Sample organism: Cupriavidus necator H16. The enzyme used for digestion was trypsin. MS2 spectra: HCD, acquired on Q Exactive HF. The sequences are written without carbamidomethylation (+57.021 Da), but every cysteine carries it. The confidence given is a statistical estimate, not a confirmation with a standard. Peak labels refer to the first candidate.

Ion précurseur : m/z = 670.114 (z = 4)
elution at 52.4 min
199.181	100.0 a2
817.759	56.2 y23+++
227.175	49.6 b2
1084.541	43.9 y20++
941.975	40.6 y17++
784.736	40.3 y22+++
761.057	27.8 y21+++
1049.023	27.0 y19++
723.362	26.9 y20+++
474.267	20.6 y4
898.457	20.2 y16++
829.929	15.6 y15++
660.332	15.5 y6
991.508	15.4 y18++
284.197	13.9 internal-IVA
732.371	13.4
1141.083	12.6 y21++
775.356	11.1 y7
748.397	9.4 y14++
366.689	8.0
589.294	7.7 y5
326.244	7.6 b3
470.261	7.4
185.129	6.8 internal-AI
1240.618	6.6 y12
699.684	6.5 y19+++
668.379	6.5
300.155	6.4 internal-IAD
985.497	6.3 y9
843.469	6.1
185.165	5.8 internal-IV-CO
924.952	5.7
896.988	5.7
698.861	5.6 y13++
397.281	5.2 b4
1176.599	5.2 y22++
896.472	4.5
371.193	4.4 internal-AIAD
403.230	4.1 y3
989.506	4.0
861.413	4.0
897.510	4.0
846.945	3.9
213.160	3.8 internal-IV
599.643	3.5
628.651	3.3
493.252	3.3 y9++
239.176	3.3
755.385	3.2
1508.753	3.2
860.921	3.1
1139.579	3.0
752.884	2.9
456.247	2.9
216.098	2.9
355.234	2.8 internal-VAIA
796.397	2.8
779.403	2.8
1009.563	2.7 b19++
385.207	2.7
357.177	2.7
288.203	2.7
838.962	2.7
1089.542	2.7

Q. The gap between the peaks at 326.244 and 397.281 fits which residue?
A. The gap is 71.037, which matches alanine (A), residue mass 71.037.

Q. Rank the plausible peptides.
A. LIVAIADVSHYVRPGTPLDADALDR (99%)

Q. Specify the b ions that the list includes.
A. b2, b3, b4 and b19.

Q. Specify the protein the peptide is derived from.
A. Ribonuclease R (vacB, Q0K976), residues 329 to 353 (shared; other genes: 1).

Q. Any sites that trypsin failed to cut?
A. No missed cleavages.

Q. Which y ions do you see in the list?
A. y3, y4, y5, y6, y7, y9, y12, y13, y14, y15, y16, y17, y18, y19, y20, y21, y22 and y23.